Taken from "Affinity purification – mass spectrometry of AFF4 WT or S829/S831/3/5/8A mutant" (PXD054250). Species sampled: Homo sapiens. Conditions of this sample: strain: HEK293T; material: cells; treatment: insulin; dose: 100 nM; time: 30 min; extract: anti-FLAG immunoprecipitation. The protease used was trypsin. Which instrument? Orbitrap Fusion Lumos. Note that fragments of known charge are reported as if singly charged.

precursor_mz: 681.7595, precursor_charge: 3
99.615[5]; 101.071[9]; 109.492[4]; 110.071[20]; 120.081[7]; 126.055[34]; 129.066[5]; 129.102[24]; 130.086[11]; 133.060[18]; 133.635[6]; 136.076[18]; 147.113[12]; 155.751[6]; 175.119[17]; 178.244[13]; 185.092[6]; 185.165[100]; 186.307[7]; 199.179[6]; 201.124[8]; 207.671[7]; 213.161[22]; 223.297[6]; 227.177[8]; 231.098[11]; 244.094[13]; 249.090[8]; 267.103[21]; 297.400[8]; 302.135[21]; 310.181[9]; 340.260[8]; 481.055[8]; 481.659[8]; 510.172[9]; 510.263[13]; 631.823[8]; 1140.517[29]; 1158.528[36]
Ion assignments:
| m/z | ion |
|---|---|
| 120.081 | F immonium |
| 129.102 | y1-H2O+ |
| 130.086 | y1-NH3+ |
| 147.113 | y1+ |
| 199.179 | a2+ |
| 227.177 | b2+ |
| 340.260 | b3+ |
Ranking: {"LLILLLGSWALFFRRPK": "60%"}